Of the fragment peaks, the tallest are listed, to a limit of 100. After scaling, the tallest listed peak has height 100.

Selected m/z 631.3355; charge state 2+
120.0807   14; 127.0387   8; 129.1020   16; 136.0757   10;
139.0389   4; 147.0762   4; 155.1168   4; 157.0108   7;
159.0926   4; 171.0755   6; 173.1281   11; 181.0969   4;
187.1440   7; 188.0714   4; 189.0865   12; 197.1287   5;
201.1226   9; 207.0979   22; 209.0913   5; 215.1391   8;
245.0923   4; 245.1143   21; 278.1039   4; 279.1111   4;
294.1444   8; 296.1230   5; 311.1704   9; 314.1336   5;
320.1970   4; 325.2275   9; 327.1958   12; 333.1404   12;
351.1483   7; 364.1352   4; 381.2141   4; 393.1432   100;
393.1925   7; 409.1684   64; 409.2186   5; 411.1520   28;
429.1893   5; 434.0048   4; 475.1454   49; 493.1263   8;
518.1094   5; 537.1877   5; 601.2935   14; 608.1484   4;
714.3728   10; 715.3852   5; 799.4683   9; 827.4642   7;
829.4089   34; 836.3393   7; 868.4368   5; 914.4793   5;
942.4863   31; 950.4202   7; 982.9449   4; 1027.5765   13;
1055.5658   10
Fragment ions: y2 at 207.10, b7 at 829.41, b8 at 942.49, b9 at 1055.57, y2-H2O at 189.09, a2 at 201.12, a9 at 1027.58
Assignment: IDVRDTELLTS (confidence 55%)
Precursor neutral mass: 1260.656 Da

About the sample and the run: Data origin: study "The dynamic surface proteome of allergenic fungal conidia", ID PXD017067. Sample details: strain: CEA10; material: resting conidia. Proteins were proteolysed with trypsin. Instrument | Q Exactive.